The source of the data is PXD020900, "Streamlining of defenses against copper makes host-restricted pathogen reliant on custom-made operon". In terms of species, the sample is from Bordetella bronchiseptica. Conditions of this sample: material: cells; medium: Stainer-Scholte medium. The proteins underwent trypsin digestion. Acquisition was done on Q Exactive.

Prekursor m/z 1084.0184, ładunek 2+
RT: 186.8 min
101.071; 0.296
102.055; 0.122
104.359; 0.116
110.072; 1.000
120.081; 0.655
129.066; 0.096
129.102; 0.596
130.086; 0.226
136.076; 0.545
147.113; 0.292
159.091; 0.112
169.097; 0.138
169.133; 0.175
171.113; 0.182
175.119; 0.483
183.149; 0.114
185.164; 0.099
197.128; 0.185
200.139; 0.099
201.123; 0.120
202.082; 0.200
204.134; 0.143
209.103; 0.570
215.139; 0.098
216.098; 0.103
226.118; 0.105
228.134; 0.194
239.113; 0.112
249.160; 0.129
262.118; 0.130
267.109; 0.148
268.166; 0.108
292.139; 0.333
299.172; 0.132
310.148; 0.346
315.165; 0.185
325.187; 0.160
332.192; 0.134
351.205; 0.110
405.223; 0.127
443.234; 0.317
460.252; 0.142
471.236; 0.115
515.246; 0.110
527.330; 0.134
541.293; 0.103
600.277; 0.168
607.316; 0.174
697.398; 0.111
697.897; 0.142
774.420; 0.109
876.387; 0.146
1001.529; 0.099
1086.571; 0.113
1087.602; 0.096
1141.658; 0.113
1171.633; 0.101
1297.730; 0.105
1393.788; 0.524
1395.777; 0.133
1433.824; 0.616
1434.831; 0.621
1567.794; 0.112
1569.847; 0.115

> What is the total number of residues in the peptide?
Number of residues: 18.

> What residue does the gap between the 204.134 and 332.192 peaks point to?
A gap of 128.058 fits glutamine (Q), residue mass 128.059.

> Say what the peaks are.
{"y1 +K": 147.113, "y2 +G": 204.134, "y3 +Q": 332.192, "y4 +Q": 460.252, "y5 +F": 607.316, "b2 +IG": 171.113, "b4 +YH": 471.236, "b5 +E": 600.277, "b7 +FE": 876.387, "y1-H2O": 129.102, "y1-NH3": 130.086, "y3-NH3": 315.165, "imm Q": 101.071, "imm E": 102.055, "imm H": 110.072, "imm F": 120.081, "imm Y": 136.076}

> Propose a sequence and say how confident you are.
IGYHEFESQLDQLFQQGK, probable

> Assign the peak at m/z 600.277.
At m/z 600.277 the ion is b5, which denotes the first 5 residues (IGYHE), charge 1+.

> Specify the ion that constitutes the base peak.
Peak m/z 110.072 -> imm H: the immonium ion of histidine.

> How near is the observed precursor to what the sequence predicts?
The error is -7.4 ppm, given a calculated m/z of 1084.0264.

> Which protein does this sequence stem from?
2-methylisocitrate lyase (prpB, A0A0H3LU58), residues 278 to 295.